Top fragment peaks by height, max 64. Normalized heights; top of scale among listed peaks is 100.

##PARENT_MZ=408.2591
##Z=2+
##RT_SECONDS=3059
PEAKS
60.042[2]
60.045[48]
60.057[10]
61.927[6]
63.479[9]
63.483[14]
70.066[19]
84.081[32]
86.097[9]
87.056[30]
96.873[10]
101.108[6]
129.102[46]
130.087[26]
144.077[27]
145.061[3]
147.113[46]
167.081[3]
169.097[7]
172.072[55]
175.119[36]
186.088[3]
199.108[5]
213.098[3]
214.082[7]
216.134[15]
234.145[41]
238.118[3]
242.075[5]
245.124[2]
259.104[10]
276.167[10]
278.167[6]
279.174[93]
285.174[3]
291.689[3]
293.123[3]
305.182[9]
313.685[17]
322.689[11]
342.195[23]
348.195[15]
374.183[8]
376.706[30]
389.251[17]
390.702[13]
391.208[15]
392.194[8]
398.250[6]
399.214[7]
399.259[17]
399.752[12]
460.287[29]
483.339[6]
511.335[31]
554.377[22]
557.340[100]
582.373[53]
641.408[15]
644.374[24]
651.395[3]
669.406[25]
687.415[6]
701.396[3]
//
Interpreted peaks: 60.05 -> S immonium; 84.08 -> K-17 immonium; 86.10 -> L/I immonium; 101.11 -> K immonium; 129.10 -> y1-18; 130.09 -> y1-17; 147.11 -> y1; 216.13 -> y2-18; 234.15 -> y2; 291.69 -> b6^2; 305.18 -> y3; 398.25 -> b4; 483.34 -> a5; 511.34 -> b5; 554.38 -> a6; 582.37 -> b6; 641.41 -> a7; 651.40 -> b7-18; 669.41 -> b7
Peptide call: RLAGLASK (confidence 90%)
Modifications: none; Elemental formula: C35H66N12O10; Monoisotopic mass: 814.5025 Da; Cleavages seen: 4 of 7; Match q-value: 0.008; Observed mass: 814.504 Da

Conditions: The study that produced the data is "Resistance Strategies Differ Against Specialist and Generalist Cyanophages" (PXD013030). Sample conditions: organism: Synechococcus; treatment: cyanophage infection. The proteins underwent trypsin digestion. Mass spectrometer: Q Exactive. Fragmentation method: HCD.